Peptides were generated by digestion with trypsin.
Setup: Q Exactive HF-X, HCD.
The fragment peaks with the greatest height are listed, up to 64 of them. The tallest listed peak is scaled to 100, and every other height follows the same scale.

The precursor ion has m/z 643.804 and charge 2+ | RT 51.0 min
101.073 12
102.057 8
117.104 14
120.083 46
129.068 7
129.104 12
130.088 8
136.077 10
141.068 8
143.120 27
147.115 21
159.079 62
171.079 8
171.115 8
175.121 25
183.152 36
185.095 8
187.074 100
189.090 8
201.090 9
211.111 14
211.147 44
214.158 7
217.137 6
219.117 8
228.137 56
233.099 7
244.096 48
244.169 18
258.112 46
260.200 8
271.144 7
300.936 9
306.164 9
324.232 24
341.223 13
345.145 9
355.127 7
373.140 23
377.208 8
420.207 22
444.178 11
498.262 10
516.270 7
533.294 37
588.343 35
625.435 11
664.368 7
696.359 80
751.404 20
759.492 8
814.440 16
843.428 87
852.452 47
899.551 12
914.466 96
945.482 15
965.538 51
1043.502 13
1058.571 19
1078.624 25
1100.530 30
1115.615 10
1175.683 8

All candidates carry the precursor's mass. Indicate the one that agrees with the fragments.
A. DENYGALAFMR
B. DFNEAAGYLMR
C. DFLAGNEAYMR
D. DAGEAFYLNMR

D, sequence DAGEAFYLNMR. Matches among the b and y ions: 2 for A, 2 for B, 2 for C and 13 for D.

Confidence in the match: 99%
Peak labels: {"101.073": "internal-AG-CO", "102.057": "imm(E)", "120.083": "imm(F)", "129.068": "internal-AG", "136.077": "imm(Y)", "159.079": "a2", "175.121": "y1", "187.074": "b2", "201.090": "internal-EA", "219.117": "internal-AF", "228.137": "internal-LN", "244.096": "b3", "258.112": "internal-AGE", "306.164": "y2", "345.145": "a4", "355.127": "b4-H2O", "373.140": "b4", "420.207": "y3", "444.178": "b5", "516.270": "y4-NH3", "533.294": "y4", "696.359": "y5", "843.428": "y6", "914.466": "y7", "1043.502": "y8", "1100.530": "y9"}